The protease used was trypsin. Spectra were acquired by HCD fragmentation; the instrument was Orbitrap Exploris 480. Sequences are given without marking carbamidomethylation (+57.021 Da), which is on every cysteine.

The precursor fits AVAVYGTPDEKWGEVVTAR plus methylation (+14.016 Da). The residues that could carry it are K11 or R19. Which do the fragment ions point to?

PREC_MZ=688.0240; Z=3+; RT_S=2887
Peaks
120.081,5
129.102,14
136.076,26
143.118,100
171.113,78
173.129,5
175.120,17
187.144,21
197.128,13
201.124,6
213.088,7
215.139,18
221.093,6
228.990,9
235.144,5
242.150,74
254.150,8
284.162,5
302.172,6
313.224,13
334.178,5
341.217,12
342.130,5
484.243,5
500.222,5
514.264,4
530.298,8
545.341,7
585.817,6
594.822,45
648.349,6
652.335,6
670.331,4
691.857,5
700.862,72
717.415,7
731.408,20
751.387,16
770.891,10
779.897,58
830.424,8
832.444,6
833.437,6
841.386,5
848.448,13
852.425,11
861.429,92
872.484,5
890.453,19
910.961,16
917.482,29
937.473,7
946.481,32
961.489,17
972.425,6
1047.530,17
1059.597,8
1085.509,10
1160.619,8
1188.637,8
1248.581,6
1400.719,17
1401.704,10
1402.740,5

The assignment to K11 agrees with y1 at 175.120, y7 at 731.408 and y8 at 917.482, while the assignment to R19 does not. Result: site K11, AVAVYGTPDEK(me)WGEVVTAR.

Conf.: 90%
Fragment ions: y1 at 175.120 | y5 at 545.341 | y7 at 731.408 | y8 at 917.482 | y9 at 1059.597 | y9^2 at 530.298 | y10 at 1188.637 | y10^2 at 594.822 | y11^2 at 652.335 | y12 at 1400.719 | y12^2 at 700.862 | y13^2 at 751.387 | y14^2 at 779.897 | y15^2 at 861.429 | y16^2 at 910.961 | y17^2 at 946.481 | b2 at 171.113 | b3 at 242.150 | b4 at 341.217 | y10-H2O^2 at 585.817 | y12-H2O^2 at 691.857 | y14-H2O^2 at 770.891 | y15-H2O^2 at 852.425 | y17-H2O^2 at 937.473 | a2 at 143.118 | a4 at 313.224 | int. VT-CO at 173.129 | int. VT at 201.124 | int. PD at 213.088 | int. YG at 221.093 | int. AVY at 334.178 | int. PDE at 342.130 | int. PDEK(me) at 484.243 | immonium Y at 136.076